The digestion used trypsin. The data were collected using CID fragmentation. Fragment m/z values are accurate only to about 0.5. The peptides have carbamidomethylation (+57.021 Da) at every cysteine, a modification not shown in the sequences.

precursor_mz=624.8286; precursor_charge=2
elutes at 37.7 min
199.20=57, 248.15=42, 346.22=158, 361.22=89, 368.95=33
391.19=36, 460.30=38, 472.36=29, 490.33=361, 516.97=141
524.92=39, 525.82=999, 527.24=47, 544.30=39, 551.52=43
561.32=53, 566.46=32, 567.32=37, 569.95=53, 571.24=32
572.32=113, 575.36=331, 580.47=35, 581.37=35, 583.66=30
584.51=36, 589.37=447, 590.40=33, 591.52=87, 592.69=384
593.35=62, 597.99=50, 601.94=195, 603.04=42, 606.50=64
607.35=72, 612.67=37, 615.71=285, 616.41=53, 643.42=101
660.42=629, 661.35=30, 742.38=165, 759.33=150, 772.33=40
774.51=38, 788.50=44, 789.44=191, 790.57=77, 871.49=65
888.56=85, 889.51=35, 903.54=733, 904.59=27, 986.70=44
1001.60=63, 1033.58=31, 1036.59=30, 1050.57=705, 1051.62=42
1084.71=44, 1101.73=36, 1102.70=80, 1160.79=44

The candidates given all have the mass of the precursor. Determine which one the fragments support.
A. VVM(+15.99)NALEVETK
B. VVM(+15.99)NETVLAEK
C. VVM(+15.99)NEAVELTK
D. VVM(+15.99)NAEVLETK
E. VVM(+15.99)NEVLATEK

Candidate C.

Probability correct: 0.99
What each peak is: 525.82 is y9++, 903.54 is y8, 1050.57 is y9, 660.42 is y6, 589.37 is y5, 490.33 is y4, 575.36 is y10++, 615.71 is precursor-H2O++, 789.44 is y7, 742.38 is b7-NH3, 346.22 is b3, 759.33 is b7, 516.97 is y9-H2O++, 572.32 is b5-NH3 or y5-NH3, 643.42 is y6-NH3, 361.22 is y3, 888.56 is b8, 1102.70 is b10, 790.57 is y7 iso1, 871.49 is b8-NH3, 1001.60 is b9, 199.20 is b2, 561.32 is a5, 1084.71 is b10-H2O, 248.15 is y2, 1051.62 is y9 iso1, 460.30 is b4, 889.51 is b8 iso1, 590.40 is y5 iso1, 1033.58 is y9-NH3, 661.35 is y6 iso1, 472.36 is y4-H2O, 904.59 is y8 iso1